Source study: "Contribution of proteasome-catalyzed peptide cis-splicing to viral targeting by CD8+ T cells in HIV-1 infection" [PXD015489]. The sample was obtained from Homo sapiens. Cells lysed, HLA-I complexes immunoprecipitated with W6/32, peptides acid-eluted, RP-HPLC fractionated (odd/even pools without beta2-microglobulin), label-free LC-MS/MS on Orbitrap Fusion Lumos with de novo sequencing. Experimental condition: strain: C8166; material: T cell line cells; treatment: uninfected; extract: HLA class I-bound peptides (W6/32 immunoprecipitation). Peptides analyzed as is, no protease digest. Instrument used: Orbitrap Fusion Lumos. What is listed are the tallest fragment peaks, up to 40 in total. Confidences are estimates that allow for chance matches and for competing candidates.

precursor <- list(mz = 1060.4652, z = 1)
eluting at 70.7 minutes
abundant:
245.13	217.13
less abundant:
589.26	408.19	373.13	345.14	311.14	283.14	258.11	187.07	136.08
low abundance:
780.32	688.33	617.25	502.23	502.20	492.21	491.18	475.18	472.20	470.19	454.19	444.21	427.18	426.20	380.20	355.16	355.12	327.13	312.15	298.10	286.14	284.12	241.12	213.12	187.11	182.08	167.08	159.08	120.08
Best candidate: GEADVPFYY
Est. probability: 99%
Competing matches: none in contention
Share of listed intensity explained: 46%
Protein's organism: Homo sapiens
Order taken from the database: G1-E2
Peak annotations: 120.08 Imm-F | 136.08 Imm-Y | 159.08 a2 | 182.08 y1 | 187.07 b2 | 258.11 b3 | 286.14 int. ADV | 312.15 int. DVP | 345.14 y2 | 355.12 b4-18 | 373.13 b4 | 408.19 int. PFY | 444.21 a5 | 454.19 b5-18 | 472.20 b5 | 492.21 y3 | 589.26 y4 | 688.33 y5